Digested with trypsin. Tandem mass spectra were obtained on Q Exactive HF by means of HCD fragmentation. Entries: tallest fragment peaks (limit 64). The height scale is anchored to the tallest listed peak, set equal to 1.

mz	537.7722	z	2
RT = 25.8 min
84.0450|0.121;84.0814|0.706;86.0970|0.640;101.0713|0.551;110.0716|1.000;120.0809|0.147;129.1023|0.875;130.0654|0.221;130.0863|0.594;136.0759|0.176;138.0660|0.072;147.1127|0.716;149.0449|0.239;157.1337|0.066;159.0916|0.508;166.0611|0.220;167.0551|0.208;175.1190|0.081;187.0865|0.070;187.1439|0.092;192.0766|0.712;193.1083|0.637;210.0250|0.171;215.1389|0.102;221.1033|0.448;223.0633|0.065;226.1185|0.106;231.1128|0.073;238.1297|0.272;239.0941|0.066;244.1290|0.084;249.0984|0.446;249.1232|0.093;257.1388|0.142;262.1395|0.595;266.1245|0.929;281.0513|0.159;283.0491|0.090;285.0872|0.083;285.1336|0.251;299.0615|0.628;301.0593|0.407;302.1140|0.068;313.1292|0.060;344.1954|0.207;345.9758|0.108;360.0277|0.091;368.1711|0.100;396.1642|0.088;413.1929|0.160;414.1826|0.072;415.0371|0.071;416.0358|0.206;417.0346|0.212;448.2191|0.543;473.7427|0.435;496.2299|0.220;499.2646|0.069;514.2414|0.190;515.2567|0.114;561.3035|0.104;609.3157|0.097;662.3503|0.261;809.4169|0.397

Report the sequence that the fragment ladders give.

The precursor at m/z 537.7722 with charge 2+ has a neutral mass of 1073.530 Da.

y series from the C-terminal end, starting value H2O + H+ (19.018):
y1 147.1127: +128.0949 = K
y2 262.1395: +115.0268 = D
y3 448.2191: +186.0796 = W
y4 561.3035: +113.0844 = L/I
y5 662.3503: +101.0468 = T
y6 809.4169: +147.0666 = F
Subtracting the last y ion from MH+: 265.12 = a gap that could be H + Q

b series, N-terminal residue first, counted from a proton (1.007):
b2 266.1245: +265.1172 = a gap that could be H + Q
b3 413.1929: +147.0684 = F
b4 514.2414: +101.0485 = T

These singly charged ions give only part of the sequence: <gap 265.1172>FTLWDK. Read L as L or I.

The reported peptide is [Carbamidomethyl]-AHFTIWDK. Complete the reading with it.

[Carbamidomethyl]-AH weighs 265.117, for the gap of 265.1172.
The peptide's calculated mass is 1073.529 Da.

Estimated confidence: highly likely, 90%
Explained peaks:
imm. K-NH3 84.0814
imm. L/I 86.0970
a1 101.0713
imm. H 110.0716
imm. F 120.0809
y1-H2O 129.1023
y1-NH3 130.0863
y1 147.1127
imm. W 159.0916
int. TI-CO 187.1439
int. TI 215.1389
int. FT-H2O 231.1128
a2 238.1297
y2-H2O 244.1290
int. FT 249.1232
int. HF-CO 257.1388
y2 262.1395
b2 266.1245
int. HF 285.1336
int. WD 302.1140
b3 413.1929
y3 448.2191
y7^2+ 473.7427
b4-H2O 496.2299
int. HFTI 499.2646
b4 514.2414
y4 561.3035
b5-H2O 609.3157
y5 662.3503
y6 809.4169